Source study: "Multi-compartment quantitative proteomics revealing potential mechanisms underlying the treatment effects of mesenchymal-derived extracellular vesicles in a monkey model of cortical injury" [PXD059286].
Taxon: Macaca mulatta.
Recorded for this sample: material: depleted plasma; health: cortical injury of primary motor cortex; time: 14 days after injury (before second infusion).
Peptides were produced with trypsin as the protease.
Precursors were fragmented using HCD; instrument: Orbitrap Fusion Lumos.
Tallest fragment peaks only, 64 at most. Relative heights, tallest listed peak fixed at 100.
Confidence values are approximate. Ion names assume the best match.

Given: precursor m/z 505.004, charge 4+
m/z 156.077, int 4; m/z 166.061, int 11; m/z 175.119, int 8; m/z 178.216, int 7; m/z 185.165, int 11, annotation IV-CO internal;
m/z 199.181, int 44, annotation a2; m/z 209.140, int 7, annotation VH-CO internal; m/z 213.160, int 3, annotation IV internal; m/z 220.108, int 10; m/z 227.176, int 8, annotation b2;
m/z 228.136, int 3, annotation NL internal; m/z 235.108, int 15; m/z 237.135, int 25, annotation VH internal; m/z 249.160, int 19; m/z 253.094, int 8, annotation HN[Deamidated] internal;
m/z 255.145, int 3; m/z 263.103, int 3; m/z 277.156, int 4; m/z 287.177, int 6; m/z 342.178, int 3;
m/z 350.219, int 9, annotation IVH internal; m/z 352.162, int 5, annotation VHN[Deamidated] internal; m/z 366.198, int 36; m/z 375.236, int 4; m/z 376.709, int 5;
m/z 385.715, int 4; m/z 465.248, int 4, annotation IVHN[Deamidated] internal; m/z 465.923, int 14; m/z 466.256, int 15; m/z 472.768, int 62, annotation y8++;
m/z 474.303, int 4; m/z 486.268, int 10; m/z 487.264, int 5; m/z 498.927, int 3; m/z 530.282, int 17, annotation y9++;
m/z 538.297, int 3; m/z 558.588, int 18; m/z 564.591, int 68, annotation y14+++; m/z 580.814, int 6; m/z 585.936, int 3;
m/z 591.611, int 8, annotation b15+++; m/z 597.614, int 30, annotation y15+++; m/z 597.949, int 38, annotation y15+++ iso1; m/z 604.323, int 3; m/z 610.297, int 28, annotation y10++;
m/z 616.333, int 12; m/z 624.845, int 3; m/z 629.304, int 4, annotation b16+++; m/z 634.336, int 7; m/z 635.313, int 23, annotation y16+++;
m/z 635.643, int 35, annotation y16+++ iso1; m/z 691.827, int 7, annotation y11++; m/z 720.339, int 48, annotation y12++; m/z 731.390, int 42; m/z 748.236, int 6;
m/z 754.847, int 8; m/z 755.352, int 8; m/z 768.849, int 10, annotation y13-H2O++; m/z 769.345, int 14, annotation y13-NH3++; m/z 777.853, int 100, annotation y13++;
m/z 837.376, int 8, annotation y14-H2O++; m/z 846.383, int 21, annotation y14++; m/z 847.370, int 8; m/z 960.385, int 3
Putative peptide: LIVHN[Deamidated]GYC[Carbamidomethyl]DGRSERNLL
How sure: 0.99
Alternative assignments: nothing close
PTMs: deamidation on N5 and carbamidomethylation on C8 | Formula: C85H137N27O28S | Share of listed intensity explained: 67% | Cleavages seen: 11 of 16 | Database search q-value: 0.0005 | Order not shown by the fragments: G10-N15